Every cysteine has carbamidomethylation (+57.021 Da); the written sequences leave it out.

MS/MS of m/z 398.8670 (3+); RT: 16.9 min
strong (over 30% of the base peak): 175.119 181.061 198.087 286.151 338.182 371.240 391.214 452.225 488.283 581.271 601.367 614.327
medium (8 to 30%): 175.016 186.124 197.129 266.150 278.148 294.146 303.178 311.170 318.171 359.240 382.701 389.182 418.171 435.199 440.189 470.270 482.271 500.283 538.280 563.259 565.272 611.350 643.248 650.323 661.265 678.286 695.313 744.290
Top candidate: REITNENYR (very high)
Calculated monoisotopic mass: 1193.5789 Da
Precursor mass error: +0.2 ppm
Cleavages seen: 6 of 8
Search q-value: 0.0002
Source protein: Methyltransferase regulatory domain-containing protein (aq_1085, O67177)
Position in protein: 175-183
Precursor neutral mass: 1193.579 Da
Order not shown by the fragments: R1-E2, I3-T4
What each peak is:
m/z 175.119: y1
m/z 338.182: y2
m/z 452.225: y3
m/z 581.271: y4
m/z 695.313: y5
m/z 286.151: b2
m/z 500.283: b4
m/z 614.327: b5
m/z 435.199: y3-NH3
m/z 563.259: y4-H2O
m/z 678.286: y5-NH3
m/z 482.271: b4-H2O
m/z 371.240: a3

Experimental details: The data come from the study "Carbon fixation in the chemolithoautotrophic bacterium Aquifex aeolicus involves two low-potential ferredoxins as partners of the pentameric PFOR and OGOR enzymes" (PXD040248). The sample was prepared from Aquifex aeolicus. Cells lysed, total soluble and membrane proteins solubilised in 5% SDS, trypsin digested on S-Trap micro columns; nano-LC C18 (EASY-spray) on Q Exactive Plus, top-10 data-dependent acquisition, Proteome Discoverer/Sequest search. Sample details: strain: VF5; material: cells; medium: SME mineral medium with H2/CO2 and thiosulfate; time: late exponential phase; extract: soluble fraction. Proteins were proteolysed with trypsin. Note that fragmentation was by HCD.